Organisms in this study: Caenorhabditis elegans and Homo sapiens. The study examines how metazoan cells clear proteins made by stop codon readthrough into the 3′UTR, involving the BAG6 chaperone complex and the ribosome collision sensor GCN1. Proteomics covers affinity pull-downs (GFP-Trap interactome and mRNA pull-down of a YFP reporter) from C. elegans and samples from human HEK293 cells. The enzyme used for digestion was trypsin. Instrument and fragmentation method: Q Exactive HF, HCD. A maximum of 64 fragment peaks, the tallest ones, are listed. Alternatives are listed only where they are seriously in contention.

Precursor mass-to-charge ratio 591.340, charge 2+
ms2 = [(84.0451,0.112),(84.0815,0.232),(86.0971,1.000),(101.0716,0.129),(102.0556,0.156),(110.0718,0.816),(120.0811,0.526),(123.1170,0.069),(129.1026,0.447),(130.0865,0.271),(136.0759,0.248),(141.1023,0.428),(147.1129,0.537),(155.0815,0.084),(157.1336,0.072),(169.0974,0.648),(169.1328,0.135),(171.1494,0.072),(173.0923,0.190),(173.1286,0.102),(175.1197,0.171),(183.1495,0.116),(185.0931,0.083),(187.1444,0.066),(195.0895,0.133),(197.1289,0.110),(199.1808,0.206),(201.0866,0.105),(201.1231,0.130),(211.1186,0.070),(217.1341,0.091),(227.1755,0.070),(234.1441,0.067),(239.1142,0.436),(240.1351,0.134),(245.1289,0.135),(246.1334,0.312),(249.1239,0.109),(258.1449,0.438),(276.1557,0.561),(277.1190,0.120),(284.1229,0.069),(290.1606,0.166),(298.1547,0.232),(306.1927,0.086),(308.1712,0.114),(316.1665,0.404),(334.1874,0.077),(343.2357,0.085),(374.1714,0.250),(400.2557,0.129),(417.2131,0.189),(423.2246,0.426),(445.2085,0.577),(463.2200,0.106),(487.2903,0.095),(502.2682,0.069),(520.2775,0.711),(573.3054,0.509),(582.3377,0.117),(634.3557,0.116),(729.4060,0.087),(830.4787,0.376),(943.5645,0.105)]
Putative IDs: {"HTIPVFSGPVK": "firm, 99%"}
Taxon: Caenorhabditis elegans; Neutral mass: 1180.665 Da; Residues the ladder does not order: H1-T2, P4-V5, P9-V10
Peak labels: imm K-NH3 (84.0815), imm L/I (86.0971), imm H (110.0718), imm F (120.0811), y1-H2O (129.1026), y1-NH3 (130.0865), y1 (147.1129), a2 (211.1186), b2 (239.1142), b3-H2O (334.1874), y3 (343.2357), y4 (400.2557), y5 (487.2903), prec-H2O^2 (582.3377), y6 (634.3557), y8 (830.4787), y9 (943.5645)